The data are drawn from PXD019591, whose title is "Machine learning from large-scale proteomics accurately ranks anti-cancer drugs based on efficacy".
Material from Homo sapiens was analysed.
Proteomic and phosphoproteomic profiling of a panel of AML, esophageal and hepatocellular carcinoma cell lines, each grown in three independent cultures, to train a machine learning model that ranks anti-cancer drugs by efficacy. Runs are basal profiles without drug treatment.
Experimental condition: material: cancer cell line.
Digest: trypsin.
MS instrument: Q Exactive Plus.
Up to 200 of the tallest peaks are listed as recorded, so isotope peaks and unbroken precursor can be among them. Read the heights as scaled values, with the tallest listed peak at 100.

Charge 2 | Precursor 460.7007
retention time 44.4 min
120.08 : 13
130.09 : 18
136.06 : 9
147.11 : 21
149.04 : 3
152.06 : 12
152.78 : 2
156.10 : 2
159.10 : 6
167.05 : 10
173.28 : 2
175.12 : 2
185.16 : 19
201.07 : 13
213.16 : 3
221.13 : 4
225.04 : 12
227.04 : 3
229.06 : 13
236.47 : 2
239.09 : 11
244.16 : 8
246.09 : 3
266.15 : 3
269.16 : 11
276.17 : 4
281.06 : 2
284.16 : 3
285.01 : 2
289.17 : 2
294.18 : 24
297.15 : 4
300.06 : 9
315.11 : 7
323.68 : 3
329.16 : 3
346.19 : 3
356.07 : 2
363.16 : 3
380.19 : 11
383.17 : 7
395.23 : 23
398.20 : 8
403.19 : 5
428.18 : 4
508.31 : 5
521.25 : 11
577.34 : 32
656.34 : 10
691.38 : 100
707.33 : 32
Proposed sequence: MNS[+79.9663]LTFK
Estimated probability: 99%
Mods: phosphorylation on S3 | Calculated monoisotopic mass: 919.3875 Da | Precursor mass error: -0.7 ppm | Bond coverage: 5 of 6 | From protein: Dedicator of cytokinesis protein 7 (DOCK7, Q96N67) | Location: 1381-1387 | Residues whose order the peaks leave open: M1-N2
Identified fragments:
120.08	F immonium
130.09	y1-NH3
147.11	y1
229.06	b2-NH3
246.09	b2
276.17	y2-H2O
289.17	y5-H3PO4²⁺
294.18	y2
315.11	b3-H3PO4
346.19	y6-H3PO4²⁺
395.23	y3
508.31	y4
577.34	y5-H3PO4
691.38	y6-H3PO4